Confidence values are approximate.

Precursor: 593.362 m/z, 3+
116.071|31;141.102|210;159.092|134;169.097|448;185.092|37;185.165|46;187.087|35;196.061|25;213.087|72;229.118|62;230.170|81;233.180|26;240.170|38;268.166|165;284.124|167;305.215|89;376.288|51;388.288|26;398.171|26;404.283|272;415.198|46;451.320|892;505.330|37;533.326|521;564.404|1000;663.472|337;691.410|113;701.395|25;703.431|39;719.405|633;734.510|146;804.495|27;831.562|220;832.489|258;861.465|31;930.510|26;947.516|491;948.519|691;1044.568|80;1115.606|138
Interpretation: [+304.2071]-VEWLDPAVLK[+304.2071]
Chance of being right: 0.99
Other possibilities: n/a
PTMs: a TMTpro tag on the N-terminus and a TMTpro tag on K10; Formula: C72[13C]14H138N14[15N]4O21; Calculated mass: 1777.0635 Da; Share of listed intensity explained: 86%; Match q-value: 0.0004; Protein's organism: Python bivittatus
Explained peaks:
116.071|31 ?;141.102|210 internal PA-CO;159.092|134 W immonium;169.097|448 internal PA;185.092|37 internal DP-CO;185.165|46 ?;187.087|35 ?;196.061|25 ?;213.087|72 internal DP;229.118|62 internal LD;230.170|81 ?;233.180|26 ?;240.170|38 ?;268.166|165 internal PAV;284.124|167 internal DPA;305.215|89 whole tag;376.288|51 a1;388.288|26 ?;398.171|26 ?;404.283|272 b1;415.198|46 internal WLD;451.320|892 y1;505.330|37 a2;533.326|521 b2;564.404|1000 y2;663.472|337 y3;691.410|113 a3;701.395|25 b3-H2O;703.431|39 ?;719.405|633 b3;734.510|146 y4;804.495|27 a4;831.562|220 y5;832.489|258 b4;861.465|31 ?;930.510|26 ?;947.516|491 b5;948.519|691 ?;1044.568|80 b6;1115.606|138 b7

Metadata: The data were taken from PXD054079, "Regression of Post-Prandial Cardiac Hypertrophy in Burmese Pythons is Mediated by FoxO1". The sample comes from Python bivittatus. Conditions of this sample: material: heart ventricle tissue; mixed: pooled feeding timepoints (TMT multiplex). Proteins were digested with trypsin. The mass spectrometer used for acquisition was Q Exactive HF-X. The software merged each recognised isotope cluster into one peak at charge 1.